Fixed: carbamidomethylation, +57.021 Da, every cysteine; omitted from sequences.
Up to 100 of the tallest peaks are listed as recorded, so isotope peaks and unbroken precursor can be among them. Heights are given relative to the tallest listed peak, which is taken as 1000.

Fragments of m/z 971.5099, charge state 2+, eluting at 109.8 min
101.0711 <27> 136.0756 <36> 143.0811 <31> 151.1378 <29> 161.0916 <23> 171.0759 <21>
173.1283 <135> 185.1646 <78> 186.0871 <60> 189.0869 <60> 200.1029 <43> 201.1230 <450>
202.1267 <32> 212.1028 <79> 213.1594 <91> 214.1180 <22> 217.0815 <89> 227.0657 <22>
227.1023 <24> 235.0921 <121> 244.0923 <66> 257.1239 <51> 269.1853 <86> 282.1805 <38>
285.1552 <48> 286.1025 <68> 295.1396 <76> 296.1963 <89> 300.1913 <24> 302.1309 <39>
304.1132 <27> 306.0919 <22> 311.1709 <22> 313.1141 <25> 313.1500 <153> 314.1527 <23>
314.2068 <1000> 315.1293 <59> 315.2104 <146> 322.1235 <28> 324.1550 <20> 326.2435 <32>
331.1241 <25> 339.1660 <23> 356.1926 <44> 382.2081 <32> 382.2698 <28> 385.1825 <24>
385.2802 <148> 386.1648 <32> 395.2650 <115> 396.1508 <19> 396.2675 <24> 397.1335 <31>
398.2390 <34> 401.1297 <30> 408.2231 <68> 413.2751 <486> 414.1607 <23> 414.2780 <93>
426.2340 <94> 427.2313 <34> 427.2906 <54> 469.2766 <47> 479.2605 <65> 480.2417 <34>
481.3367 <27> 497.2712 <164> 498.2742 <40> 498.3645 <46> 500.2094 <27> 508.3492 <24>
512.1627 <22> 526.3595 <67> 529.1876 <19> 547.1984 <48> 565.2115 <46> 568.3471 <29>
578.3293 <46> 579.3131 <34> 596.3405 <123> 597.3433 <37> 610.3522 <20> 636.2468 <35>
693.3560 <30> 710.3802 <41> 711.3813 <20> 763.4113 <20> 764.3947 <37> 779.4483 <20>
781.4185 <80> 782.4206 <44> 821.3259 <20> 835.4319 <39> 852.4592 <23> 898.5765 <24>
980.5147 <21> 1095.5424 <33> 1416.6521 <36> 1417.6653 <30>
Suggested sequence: SLLVIPNTLAVNAAQDSTD (confident)
Modified residues: none | Intensity explained: 76% | Source protein: T-complex protein 1 subunit alpha (TCP1, P17987) | Precursor neutral mass: 1941.005 Da | Residues the ladder does not order: S1-L2, P6-V11, N12-A13, Q15-D16, T18-D19
Fragment annotation:
* 314.2068 = b3
* 413.2751 = b4
* 201.1230 = b2
* 497.2712 = int PNTLA
* 313.1500 = int PNT
* 385.2802 = a4
* 315.2104 = b3 isotope
* 173.1283 = a2
* 596.3405 = int PNTLAV
* 235.0921 = y2
* 395.2650 = b4-18
* 426.2340 = int IPNT
* 414.2780 = b4 isotope
* 213.1594 = int LV
* 217.0815 = y2-18
* 296.1963 = b3-18
* 212.1028 = int PN
* 185.1646 = int LV-28
* 295.1396 = int PNT-18
* 526.3595 = b5
* 244.0923 = int QD
* 189.0869 = int ST
* 186.0871 = int NA
* 315.1293 = int AQD
* 257.1239 = int NAA
* 285.1552 = int AVN
* 547.1984 = y5-18
* 498.3645 = a5
* 565.2115 = y5
* 356.1926 = int AVNA
* 200.1029 = int AQ
* 498.2742 = int PNTLA isotope
* 597.3433 = int PNTLAV isotope
* 1416.6521 = y14
* 636.2468 = y6
* 398.2390 = int LAVN
* 326.2435 = int LLV
* 386.1648 = int AAQD
* 202.1267 = b2 isotope
* 143.0811 = int AA
* 1417.6653 = y14 isotope
* 322.1235 = y3
* 304.1132 = y3-18
* 101.0711 = immonium Q
* 331.1241 = int QDS
* 313.1141 = int QDS-18
* 396.2675 = b4-18 isotope
* 385.1825 = int NAAQ
* 508.3492 = b5-18
* 314.1527 = int PNT isotope
* 161.0916 = int ST-28
* 214.1180 = int VN
* 171.0759 = int ST-18
* 821.3259 = y8

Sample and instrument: Derived from Homo sapiens. Recorded for this sample: material: T lymphocyte nuclei; extract: TiO2 phosphopeptide enrichment; silac mix: resting vs IL-2 stimulated 5 min. Fragmentation used: HCD.